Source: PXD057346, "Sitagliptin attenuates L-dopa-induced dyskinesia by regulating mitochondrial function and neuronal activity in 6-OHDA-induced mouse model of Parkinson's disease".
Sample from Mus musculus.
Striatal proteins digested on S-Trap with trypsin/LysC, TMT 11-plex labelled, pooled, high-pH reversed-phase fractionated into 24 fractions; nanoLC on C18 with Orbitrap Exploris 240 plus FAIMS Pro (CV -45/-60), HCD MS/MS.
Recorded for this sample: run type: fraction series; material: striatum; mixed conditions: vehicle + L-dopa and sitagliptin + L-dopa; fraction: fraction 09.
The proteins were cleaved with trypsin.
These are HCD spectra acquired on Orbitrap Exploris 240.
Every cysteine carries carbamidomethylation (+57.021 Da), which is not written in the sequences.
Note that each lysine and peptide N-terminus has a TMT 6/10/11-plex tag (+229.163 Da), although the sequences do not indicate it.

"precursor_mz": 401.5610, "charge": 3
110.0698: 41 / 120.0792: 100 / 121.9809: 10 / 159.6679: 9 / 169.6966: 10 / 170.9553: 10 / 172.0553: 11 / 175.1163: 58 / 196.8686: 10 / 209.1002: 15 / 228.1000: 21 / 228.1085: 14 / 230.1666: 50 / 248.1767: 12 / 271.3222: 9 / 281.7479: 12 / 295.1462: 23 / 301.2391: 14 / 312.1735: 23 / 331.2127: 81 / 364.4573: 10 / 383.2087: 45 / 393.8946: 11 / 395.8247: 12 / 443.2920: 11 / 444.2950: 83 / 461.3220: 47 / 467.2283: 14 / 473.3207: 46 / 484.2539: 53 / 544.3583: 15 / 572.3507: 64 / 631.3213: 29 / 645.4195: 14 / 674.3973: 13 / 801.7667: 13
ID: TLQFTAHR, 99%
Modifications: only the fixed ones | Bond coverage: 7 of 7 | Protein: ADP-ribosylation factor GTPase-activating protein 1 (Arfgap1, Q9EPJ9) | Location: 141-148 | Protein's organism: Mus musculus | Precursor neutral mass: 1201.661 Da | Order not shown by the fragments: none
Matched peaks:
110.0698: 41 "imm(H)" / 120.0792: 100 "imm(F)" / 121.9809: 10 "?" / 159.6679: 9 "?" / 169.6966: 10 "?" / 170.9553: 10 "?" / 172.0553: 11 "?" / 175.1163: 58 "y1" / 196.8686: 10 "?" / 209.1002: 15 "internal-AH" / 228.1000: 21 "?" / 228.1085: 14 "?" / 230.1666: 50 "tag ion" / 248.1767: 12 "?" / 271.3222: 9 "?" / 281.7479: 12 "?" / 295.1462: 23 "y2-NH3" / 301.2391: 14 "?" / 312.1735: 23 "y2" / 331.2127: 81 "b1" / 364.4573: 10 "?" / 383.2087: 45 "y3" / 393.8946: 11 "?" / 395.8247: 12 "?" / 443.2920: 11 "?" / 444.2950: 83 "b2" / 461.3220: 47 "?" / 467.2283: 14 "y4-NH3" / 473.3207: 46 "?" / 484.2539: 53 "y4" / 544.3583: 15 "a3" / 572.3507: 64 "b3" / 631.3213: 29 "y5" / 645.4195: 14 "?" / 674.3973: 13 "?" / 801.7667: 13 "?"